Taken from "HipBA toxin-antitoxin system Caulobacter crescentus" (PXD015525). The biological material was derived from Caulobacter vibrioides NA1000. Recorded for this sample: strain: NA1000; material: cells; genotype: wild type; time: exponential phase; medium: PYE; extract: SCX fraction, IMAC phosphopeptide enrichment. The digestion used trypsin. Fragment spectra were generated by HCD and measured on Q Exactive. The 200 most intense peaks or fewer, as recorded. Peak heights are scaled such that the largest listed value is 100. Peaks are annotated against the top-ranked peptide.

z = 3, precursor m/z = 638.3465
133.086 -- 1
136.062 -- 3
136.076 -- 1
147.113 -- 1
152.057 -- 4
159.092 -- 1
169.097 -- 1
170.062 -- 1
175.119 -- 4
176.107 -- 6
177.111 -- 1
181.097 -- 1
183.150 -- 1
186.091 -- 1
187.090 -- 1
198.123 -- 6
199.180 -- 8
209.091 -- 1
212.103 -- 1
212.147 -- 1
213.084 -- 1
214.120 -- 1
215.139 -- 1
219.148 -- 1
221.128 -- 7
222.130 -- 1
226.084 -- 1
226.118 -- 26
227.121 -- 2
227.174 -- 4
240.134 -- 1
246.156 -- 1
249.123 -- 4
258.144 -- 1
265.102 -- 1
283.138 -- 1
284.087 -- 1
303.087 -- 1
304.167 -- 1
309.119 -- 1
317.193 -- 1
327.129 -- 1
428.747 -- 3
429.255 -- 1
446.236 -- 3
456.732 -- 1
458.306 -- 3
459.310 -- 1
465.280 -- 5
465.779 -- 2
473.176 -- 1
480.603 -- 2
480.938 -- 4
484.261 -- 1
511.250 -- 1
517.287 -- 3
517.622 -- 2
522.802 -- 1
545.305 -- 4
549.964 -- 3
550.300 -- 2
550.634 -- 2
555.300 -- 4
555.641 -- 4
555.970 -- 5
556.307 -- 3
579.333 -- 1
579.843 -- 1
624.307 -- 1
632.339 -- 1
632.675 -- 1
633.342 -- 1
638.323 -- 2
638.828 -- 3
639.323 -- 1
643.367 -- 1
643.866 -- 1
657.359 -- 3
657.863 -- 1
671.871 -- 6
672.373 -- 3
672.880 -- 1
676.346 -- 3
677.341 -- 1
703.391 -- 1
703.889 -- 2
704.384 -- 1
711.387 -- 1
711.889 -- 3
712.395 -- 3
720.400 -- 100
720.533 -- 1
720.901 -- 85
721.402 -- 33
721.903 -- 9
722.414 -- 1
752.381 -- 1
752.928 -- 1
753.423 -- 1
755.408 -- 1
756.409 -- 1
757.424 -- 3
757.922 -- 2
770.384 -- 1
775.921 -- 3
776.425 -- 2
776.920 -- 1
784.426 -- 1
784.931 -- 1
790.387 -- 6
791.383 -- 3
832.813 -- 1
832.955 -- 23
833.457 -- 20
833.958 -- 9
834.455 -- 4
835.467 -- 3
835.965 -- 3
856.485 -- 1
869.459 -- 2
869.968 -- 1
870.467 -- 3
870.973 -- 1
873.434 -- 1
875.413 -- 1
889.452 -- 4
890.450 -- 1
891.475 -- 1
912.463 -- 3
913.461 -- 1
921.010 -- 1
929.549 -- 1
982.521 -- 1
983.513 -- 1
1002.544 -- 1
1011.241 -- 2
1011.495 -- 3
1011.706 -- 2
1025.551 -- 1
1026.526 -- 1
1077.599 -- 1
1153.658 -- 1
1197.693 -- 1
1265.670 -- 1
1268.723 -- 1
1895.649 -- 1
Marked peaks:
  175.119 y_1 +R
  246.156 y_2 +A
  458.306 y_4 +LV
  929.549 y_8
  465.280 y_8(2+)
  579.333 y_10(2+) +LD
  643.367 y_12(2+) +GA
  671.871 y_13(2+) +G
  720.400 y_14(2+) +P
  784.426 y_15(2+) +Q
  832.955 y_16(2+) +P
  555.641 y_16(3+)
  249.123 b_2 +FT
  869.459 b_9
  711.387 y_14-H2O(2+)
  711.889 y_14-NH3(2+)
  775.921 y_15-NH3(2+)
  221.128 a_2
  632.339 p-H2O(3+)
  198.123 internal PQ-CO
  212.103 internal PGG
  226.118 internal PQ
  283.138 internal QPG
  511.250 internal PGGALD
  222.130 a_2+i
  227.121 internal PQ+i
  459.310 y_4+i
  465.779 y_8(2+)+i
  555.970 y_16(3+)+i
  556.307 y_16(3+)+2i
  632.675 p-H2O(3+)+i
  643.866 y_12(2+)+i
  672.373 y_13(2+)+i
  672.880 y_13(2+)+2i
  712.395 y_14-NH3(2+)+i
  720.901 y_14(2+)+i
  721.402 y_14(2+)+2i
  721.903 y_14(2+)+3i
  776.425 y_15-NH3(2+)+i
  776.920 y_15-NH3(2+)+2i
  784.931 y_15(2+)+i
  833.457 y_16(2+)+i
  833.958 y_16(2+)+2i
  834.455 y_16(2+)+3i
Putative peptide: FTPQPGGALDSLRDLVAR
Match confidence: 0.99
Mods: none
Formula: C84H137N25O26
Calculated monoisotopic mass: 1912.0167 Da
Mass error: +0.5 ppm
Organism: Caulobacter vibrioides
Observed mass: 1912.018 Da